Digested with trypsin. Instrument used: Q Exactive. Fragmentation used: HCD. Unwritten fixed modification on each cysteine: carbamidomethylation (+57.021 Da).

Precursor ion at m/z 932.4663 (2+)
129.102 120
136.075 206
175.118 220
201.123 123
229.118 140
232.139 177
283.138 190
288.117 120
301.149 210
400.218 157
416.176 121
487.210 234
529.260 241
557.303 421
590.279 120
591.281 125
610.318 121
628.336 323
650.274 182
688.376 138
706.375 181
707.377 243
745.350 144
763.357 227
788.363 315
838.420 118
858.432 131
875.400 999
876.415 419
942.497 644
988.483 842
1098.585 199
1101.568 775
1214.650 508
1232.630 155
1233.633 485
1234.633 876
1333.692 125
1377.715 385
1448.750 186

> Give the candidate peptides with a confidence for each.
TGEQAYLLLSCAPVEGR
Estimated confidence: almost certain
Runners-up: none

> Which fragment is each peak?
136.075: imm(Y) | 175.118: y1 | 201.123: int(LS) | 229.118: int(VE) | 232.139: y2 | 288.117: b3 | 416.176: b4 | 487.210: b5 | 557.303: y5 | 628.336: y6 | 650.274: b6 | 745.350: b7-H2O | 763.357: b7 | 788.363: y7 | 858.432: b8-H2O | 875.400: y8 | 988.483: y9 | 1101.568: y10 | 1214.650: y11 | 1377.715: y12 | 1448.750: y13

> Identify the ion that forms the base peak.
Assignment for m/z 875.400: y8, i.e. the last 8 residues (SCAPVEGR), charge 1+.